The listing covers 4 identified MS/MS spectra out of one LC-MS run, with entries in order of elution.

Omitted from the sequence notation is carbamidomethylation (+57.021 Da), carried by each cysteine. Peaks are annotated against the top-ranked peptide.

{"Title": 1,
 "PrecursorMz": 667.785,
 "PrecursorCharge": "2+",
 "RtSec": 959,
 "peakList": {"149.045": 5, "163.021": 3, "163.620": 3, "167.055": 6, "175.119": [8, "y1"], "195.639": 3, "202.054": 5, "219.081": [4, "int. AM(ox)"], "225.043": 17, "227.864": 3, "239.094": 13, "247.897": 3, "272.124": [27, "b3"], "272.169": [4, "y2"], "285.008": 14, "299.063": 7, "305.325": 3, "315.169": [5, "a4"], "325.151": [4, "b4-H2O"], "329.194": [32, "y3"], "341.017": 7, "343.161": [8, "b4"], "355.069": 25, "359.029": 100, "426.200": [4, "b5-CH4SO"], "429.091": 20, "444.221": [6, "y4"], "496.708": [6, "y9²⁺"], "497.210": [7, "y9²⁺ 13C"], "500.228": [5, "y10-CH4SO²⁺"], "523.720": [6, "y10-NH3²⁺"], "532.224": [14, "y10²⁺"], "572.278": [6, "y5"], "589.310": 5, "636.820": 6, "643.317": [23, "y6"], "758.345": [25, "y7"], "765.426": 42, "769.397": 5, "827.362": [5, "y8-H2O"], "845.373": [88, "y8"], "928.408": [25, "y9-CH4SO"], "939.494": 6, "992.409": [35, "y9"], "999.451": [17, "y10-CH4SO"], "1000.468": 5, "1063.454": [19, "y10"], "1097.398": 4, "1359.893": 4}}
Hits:
#1 GDVAM(ox)SDAQDGPR | 99%
Monoisotopic mass: 1333.5568 Da | Bond coverage: 10 of 12 | Source protein: Nuclear RNA export factor 1 (NXF1, Q9UBU9)

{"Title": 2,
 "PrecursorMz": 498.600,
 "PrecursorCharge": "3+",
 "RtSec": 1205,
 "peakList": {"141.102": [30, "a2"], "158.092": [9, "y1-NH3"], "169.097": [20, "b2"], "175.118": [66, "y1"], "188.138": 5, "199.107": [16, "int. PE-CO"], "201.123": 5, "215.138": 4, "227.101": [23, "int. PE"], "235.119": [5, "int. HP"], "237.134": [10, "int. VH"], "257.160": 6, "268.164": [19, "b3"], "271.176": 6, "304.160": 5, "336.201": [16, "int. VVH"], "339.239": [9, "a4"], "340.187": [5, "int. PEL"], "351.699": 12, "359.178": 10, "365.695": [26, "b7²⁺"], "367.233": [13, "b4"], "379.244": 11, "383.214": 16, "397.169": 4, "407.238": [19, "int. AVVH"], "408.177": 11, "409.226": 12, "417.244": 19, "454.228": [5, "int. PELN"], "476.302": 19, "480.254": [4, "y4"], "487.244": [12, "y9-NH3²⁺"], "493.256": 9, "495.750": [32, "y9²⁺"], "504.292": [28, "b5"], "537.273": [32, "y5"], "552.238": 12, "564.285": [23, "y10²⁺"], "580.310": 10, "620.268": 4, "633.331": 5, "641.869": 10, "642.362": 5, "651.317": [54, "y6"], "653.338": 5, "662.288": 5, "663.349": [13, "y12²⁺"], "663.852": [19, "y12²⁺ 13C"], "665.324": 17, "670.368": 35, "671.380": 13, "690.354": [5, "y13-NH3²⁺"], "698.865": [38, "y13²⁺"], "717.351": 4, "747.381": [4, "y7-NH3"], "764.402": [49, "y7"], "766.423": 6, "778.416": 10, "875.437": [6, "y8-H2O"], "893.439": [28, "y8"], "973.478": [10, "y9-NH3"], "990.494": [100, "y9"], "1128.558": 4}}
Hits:
#1 PAVVHPELNGAAYR | 99%
Monoisotopic mass: 1492.7787 Da | Bond coverage: 11 of 13 | Source protein: C-terminal-binding protein 1 (CTBP1, Q13363)

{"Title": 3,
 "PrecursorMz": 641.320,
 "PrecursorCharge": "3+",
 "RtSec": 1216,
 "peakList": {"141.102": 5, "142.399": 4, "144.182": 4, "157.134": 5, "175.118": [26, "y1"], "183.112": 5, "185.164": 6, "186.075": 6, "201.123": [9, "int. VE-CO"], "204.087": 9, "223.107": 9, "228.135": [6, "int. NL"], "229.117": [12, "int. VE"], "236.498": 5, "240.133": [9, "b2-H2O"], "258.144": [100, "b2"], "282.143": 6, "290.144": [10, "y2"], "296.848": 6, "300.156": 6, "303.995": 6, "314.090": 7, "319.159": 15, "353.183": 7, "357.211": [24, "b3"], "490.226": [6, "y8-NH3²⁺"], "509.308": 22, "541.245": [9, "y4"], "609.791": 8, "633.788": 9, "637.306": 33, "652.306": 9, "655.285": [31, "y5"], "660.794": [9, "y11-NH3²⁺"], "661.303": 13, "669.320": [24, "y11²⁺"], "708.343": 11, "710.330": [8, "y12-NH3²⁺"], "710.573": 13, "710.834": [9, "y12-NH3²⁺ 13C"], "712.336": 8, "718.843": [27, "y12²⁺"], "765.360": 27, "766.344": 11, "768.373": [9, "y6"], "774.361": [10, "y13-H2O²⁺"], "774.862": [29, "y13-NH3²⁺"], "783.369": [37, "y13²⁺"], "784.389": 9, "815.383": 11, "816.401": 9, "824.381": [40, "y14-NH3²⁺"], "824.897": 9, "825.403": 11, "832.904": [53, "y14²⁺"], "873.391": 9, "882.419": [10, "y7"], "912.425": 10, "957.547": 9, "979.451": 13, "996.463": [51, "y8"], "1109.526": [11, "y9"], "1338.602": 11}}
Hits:
#1 (ac)-SKVEVNNLNNLNNHDR | 98%
Monoisotopic mass: 1920.9402 Da | Bond coverage: 12 of 15 | Source protein: Eukaryotic translation initiation factor 4E-binding protein 2 (EIF4EBP2, Q13542)

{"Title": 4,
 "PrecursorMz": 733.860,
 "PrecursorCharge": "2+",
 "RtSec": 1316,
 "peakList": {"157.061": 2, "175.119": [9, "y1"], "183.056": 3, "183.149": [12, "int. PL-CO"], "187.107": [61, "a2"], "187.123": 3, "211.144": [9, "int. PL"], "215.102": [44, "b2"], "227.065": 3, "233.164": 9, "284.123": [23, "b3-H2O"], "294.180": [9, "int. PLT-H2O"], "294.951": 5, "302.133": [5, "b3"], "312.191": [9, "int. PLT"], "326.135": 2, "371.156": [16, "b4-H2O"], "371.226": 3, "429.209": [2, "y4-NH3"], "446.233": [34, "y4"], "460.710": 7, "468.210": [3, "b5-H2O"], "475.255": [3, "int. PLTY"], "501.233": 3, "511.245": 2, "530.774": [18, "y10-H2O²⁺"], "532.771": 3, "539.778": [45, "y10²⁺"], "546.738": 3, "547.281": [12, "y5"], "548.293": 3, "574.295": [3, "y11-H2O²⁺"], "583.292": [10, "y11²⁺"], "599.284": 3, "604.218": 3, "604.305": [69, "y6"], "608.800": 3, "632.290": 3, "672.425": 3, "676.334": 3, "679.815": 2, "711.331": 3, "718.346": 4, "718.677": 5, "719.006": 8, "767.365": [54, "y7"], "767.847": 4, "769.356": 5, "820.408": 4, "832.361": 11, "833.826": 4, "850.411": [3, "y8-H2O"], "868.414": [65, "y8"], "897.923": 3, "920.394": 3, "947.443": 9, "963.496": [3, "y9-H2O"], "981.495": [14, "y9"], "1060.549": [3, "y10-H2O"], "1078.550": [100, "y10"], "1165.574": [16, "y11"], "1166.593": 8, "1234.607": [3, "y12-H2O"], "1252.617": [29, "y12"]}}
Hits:
#1 DVSSPLTYGTPSSR | 99%
Monoisotopic mass: 1465.7049 Da | Bond coverage: 10 of 13 | Source protein: DNA replication licensing factor MCM4 (MCM4, P33991)

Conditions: Species of origin: Homo sapiens. Fragmentation used: HCD.